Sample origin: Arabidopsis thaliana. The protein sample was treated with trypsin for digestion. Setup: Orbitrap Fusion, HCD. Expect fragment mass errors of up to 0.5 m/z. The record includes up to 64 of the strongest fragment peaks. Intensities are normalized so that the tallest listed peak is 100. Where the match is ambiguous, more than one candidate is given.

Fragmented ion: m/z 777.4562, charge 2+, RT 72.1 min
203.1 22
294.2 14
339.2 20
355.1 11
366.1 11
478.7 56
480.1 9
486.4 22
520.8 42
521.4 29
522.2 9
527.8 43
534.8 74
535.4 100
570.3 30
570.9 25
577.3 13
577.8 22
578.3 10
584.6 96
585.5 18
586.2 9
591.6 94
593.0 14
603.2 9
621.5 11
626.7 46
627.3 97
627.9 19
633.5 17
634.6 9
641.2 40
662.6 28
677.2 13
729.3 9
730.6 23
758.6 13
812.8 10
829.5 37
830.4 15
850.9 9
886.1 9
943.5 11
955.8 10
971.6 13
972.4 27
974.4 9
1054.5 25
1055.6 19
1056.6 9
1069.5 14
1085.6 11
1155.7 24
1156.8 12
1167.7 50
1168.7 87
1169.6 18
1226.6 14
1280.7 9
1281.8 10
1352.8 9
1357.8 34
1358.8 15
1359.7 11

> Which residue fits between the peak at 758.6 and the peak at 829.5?
Difference 70.9, in line with alanine (A) (residue mass 71.0).

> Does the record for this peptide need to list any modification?
No, nothing to report.

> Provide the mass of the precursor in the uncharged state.
1552.898 Da, the result of (m/z minus 1.00728) times 2.

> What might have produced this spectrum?
VPPVVEHAPAGLIAAL
Posterior probability: 99%
Alternative assignments: none close

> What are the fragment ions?
mz,ion
203.1,y2
1357.8,y14
294.2,b3
758.6,b7
829.5,b8
1054.5,b11
527.8,b11 2+
1167.7,b12
584.6,b12 2+
1280.7,b13
603.2,b6-H2O
830.4,b8 iso1
1055.6,b11 iso1
1358.8,y14 iso1

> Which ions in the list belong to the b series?
b3, b7, b8, b11, b12 and b13.